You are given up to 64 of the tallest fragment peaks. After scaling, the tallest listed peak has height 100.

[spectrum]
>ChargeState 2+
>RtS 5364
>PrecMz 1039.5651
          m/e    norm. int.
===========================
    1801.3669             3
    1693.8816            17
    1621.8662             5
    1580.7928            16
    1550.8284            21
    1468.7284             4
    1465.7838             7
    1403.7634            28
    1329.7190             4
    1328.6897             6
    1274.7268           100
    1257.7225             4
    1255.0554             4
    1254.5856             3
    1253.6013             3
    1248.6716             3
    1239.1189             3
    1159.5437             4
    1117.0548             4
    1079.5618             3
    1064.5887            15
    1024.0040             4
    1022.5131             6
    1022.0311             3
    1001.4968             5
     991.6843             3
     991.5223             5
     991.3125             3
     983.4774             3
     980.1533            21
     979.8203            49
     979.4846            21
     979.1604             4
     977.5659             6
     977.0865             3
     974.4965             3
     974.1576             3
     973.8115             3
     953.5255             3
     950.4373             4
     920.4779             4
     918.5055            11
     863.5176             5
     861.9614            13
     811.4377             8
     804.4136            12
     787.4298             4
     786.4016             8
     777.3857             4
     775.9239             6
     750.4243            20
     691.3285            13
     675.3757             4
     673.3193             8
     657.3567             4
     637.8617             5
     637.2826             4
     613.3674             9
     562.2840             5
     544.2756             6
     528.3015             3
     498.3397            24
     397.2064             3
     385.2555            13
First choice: IEITAFEPISNIHDLPLR
How sure: 0.99
Other candidates: n/a
Intensity explained: 58%
Bond coverage: 12 of 17
Observed mass: 2077.116 Da
Peak labels: y11 1274.7268 | y12 1403.7634 | y4 498.3397 | y13 1550.8284 | y6 750.4243 | b15 1693.8816 | b14 1580.7928 | y9 1064.5887 | y3 385.2555 | y15^2+ 861.9614 | b7 804.4136 | y16^2+ 918.5055 | y5 613.3674 | y14^2+ 811.4377 | b7-H2O 786.4016 | b13 1465.7838 | y13^2+ 775.9239 | y14 1621.8662 | y11^2+ 637.8617 | y7 863.5176 | b6-H2O 657.3567 | b6 675.3757 | b5 528.3015

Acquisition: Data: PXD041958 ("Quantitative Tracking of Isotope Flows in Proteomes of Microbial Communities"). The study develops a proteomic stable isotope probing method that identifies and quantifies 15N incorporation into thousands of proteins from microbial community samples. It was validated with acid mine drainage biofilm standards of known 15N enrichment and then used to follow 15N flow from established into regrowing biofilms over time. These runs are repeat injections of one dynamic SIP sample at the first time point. The sample: organism: acid mine drainage microbial community; material: biofilm; time: time point 0; setting: laboratory bioreactor, 40 °C, aerobic. Enzyme used for proteolysis: trypsin. Setup: LTQ Orbitrap Velos, CID.